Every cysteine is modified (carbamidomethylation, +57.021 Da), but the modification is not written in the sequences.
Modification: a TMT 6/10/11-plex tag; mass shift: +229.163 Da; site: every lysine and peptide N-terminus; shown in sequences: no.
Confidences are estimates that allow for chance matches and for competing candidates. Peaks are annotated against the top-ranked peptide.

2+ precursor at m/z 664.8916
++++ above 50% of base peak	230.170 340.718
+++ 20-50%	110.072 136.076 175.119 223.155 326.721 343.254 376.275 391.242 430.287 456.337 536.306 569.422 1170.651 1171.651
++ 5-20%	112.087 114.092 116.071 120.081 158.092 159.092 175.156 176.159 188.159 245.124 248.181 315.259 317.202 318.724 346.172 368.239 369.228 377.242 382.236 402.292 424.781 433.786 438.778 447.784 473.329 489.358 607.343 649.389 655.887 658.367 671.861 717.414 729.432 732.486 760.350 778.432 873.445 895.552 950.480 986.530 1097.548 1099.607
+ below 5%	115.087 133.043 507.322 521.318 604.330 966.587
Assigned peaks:
- 175.119: y1 +R
- 873.445: y7
- 986.530: y8 +L
- 343.254: b1 +L
- 456.337: b2 +L
- 569.422: b3 +I
- 732.486: b4 +Y
- 895.552: b5 +Y
- 966.587: b6 +A
- 158.092: y1-NH3
- 245.124: y2-NH3
- 346.172: y3-NH3
- 315.259: a1
- 655.887: prec-H2O²⁺
- 112.087: R-NH3 immonium
- 136.076: Y immonium
- 230.170: cleaved tag
Interpretation: LLIYYATSR
Estimated confidence: confident, 99%
PTMs: only the fixed ones | Molecular formula: C60[13C]4H102N13[15N]O16 | Theoretical neutral mass: 1327.7703 Da | Cleavages seen: 7 of 8 | Source protein: Ig-like domain-containing protein (A0AAA9RZA0) | Residues: 55-63 | Organism: Bos taurus | Residues the ladder does not order: T7-S8

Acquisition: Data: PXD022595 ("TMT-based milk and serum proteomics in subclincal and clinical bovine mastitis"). Sample source (organism): Bos taurus. Proteolysis was carried out with trypsin. Note that the instrument was Q Exactive.